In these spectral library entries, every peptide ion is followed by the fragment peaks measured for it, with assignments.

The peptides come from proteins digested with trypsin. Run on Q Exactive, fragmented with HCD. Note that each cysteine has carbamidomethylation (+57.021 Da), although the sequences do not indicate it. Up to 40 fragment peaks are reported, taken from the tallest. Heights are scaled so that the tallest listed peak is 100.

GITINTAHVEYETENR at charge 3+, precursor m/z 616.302
143.118 100 a2
171.113 26 b2
175.119 35 y1
178.086 12
187.144 51 int(IT-CO)
200.139 12 int(IN-CO)
215.139 14 int(IT)
228.134 12 int(IN)
233.165 26
254.149 16 b3-H2O
261.159 13
272.160 15 b3
290.146 36
339.167 25
392.171 11
487.229 38
507.197 10
588.768 20 y9(2+)
606.810 20
620.281 10
691.317 23
723.314 12 y12-NH3(2+)
723.813 13 y12-NH3(2+)+i
731.831 39 y12(2+)
732.327 40 y12(2+)+i
762.355 37
788.369 14 y13(2+)
788.870 23 y13(2+)+i
811.360 14 y6
812.351 10
838.897 35 y14(2+)
839.394 56 y14(2+)+i
875.438 12
940.399 26 y7
970.494 15
973.451 19
1003.500 19
1039.466 21 y8
1176.532 17 y9
1177.517 16
Confidence: 99%